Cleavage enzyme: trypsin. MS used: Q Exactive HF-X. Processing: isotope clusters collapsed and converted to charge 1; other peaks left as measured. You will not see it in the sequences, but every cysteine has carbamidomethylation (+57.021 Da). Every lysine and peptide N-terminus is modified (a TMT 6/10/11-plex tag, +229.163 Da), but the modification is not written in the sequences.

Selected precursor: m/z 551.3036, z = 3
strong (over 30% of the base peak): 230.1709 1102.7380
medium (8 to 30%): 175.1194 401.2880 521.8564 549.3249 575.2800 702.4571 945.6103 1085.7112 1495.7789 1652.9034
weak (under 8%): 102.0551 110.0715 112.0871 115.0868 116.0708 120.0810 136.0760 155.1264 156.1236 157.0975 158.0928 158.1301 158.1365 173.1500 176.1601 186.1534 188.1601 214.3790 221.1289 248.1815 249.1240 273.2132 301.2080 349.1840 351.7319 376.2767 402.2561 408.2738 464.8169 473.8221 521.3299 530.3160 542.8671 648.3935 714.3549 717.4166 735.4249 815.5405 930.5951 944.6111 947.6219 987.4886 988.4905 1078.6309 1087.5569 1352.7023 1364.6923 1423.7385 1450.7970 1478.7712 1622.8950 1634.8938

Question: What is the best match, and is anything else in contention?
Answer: {"ATFVSSVRPESSR": "99%"}

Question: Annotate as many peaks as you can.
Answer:
imm(E) 102.06
imm(R-17) 112.09
imm(F) 120.08
y1-17 158.09
y1 175.12
cleaved tag 230.17
a1 273.21
b1 301.21
y3 349.18
b2 402.26
a3 521.33
b8-18^2 530.32
b3 549.32
y5 575.28
b4 648.39
y6-17 714.35
b5-18 717.42
b5 735.42
y9-17 987.49

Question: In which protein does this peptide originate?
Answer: Taperin (TPRN, Q4KMQ1), residues 637 to 649.

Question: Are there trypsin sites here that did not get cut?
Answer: There are none.

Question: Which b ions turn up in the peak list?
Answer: b1, b2, b3, b4 and b5.

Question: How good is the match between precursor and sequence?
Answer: The calculated m/z comes out at 551.3037, for an error of -0.2 ppm.